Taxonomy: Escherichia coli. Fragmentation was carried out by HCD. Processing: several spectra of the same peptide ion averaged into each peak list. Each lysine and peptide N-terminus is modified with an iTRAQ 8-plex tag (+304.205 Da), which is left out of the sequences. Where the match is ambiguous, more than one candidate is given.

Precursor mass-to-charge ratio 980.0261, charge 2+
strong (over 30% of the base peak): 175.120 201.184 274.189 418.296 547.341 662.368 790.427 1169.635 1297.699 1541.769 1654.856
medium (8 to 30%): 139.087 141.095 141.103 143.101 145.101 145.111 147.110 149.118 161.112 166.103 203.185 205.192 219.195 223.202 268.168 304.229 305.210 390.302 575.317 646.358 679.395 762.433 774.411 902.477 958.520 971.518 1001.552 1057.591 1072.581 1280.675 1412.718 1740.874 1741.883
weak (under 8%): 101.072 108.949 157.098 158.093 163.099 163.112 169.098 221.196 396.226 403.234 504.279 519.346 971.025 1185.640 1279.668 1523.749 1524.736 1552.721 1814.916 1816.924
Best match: LEDQPAVQQAATEVR, 99%
Elemental formula: C76[13C]7H139N24[15N]O29
Monoisotopic mass: 1958.0376 Da
Bonds covered: 14 of 14
Protein: Multidrug export protein EmrA (emrA, P27303)
Order not fixed by the main ion series: none
Fragment matches: 101.072 immonium Q; 141.103 internal PA-CO; 158.093 y1-NH3; 169.098 internal PA; 175.120 y1; 268.168 internal PAV; 274.189 y2; 305.210 tag ion; 390.302 a1; 396.226 internal QPAV; 403.234 y3; 418.296 b1; 504.279 y4; 519.346 a2; 547.341 b2; 575.317 y5; 646.358 y6; 662.368 b3; 762.433 a4; 774.411 y7; 790.427 b4; 902.477 y8; 958.520 b6; 971.025 parent-H2O^2; 971.518 parent-NH3^2; 1001.552 y9; 1057.591 b7; 1072.581 y10; 1169.635 y11; 1185.640 b8; 1279.668 y12-H2O; 1280.675 y12-NH3; 1297.699 y12; 1412.718 y13; 1523.749 y14-H2O; 1524.736 y14-NH3; 1541.769 y14